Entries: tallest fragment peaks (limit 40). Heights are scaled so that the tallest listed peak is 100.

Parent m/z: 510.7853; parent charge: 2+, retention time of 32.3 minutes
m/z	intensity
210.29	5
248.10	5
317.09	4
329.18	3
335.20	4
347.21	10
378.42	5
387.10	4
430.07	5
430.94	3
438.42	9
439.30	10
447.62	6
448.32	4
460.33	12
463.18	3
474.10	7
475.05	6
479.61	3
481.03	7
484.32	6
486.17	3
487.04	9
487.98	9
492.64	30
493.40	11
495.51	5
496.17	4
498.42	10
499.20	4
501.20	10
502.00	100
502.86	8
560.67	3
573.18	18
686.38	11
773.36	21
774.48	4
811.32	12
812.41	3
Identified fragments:
347.21 → y3+ +HGK[+6.0201]
460.33 → y4+ +L
573.18 → y5+ +L
686.38 → y6+ +I
773.36 → y7+ +S
248.10 → b2+ +C[+57.0215]S
811.32 → b7+
329.18 → y3-H2O+
317.09 → b3-H2O+
430.07 → b4-H2O+
502.00 → prec-H2O++
774.48 → y7+ isotope
812.41 → b7+ isotope
Leading candidate: C[+57.0215]SSILLHGK[+6.0201]
Chance of being right: 99%
Modified residues: carbamidomethylation on C1 and a heavy SILAC label on K9 | Formula: C37[13C]6H75N13O13S | Intensity explained: 52% | Backbone bonds with an ion: 6 of 8 | Neutral mass: 1019.556 Da | Order taken from the database: C1-S2, G8-K9

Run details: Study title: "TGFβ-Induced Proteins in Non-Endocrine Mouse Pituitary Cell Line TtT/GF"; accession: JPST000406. Material from Mus musculus was analysed. Proteins were digested with trypsin. The data come from LTQ Orbitrap. Fragment m/z values are accurate only to about 0.5.